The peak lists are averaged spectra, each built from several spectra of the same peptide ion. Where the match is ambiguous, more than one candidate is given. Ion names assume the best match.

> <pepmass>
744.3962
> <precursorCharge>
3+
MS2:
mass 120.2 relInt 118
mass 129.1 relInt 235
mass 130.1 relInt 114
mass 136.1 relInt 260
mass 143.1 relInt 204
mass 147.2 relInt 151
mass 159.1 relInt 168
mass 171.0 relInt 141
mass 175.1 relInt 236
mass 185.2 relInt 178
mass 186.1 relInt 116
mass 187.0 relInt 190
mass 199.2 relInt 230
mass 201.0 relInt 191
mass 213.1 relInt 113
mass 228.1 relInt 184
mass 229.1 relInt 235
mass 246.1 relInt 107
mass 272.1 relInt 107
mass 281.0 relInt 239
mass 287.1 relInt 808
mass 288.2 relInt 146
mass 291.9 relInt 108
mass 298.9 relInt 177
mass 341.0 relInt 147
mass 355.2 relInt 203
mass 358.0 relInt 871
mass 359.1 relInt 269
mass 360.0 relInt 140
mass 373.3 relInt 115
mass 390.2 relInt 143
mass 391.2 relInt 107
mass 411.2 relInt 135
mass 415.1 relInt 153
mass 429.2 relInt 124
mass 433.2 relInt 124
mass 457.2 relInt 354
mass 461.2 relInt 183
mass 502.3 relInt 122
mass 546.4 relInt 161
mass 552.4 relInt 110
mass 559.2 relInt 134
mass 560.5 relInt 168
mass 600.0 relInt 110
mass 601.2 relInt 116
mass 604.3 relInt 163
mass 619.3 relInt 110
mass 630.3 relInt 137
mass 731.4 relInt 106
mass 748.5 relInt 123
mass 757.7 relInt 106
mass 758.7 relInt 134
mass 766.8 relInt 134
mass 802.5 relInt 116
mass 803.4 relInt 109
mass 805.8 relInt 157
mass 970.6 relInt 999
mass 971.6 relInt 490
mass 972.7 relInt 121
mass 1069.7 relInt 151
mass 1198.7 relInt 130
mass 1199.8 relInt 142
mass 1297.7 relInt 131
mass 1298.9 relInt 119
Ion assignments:
y10	970.6
y10 M+1	971.6
y6(2+)	281.0
y1	175.1
y5	461.2
y6	560.5
b4	415.1
y11	1069.7
y4	390.2
y13	1297.7
y12	1198.7
y13 M+1	1298.9
F immonium	120.2
y8	802.5
y12(2+)	600.0
Proposed sequence: MLAVFSGEVVEVPAELVAAGSR [90%]
Modified residues: none
Molecular formula: C99H163N25O31S
Monoisotopic mass: 2230.1668 Da
Cleavages seen: 10 of 21
Stretches of unproven order: M1-V4, F5-V9, P13-A14, E15-L16, A19-S21

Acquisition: The sample under study is from Zea mays. Which fragmentation method? HCD. Expect fragment mass errors of up to 0.5 m/z.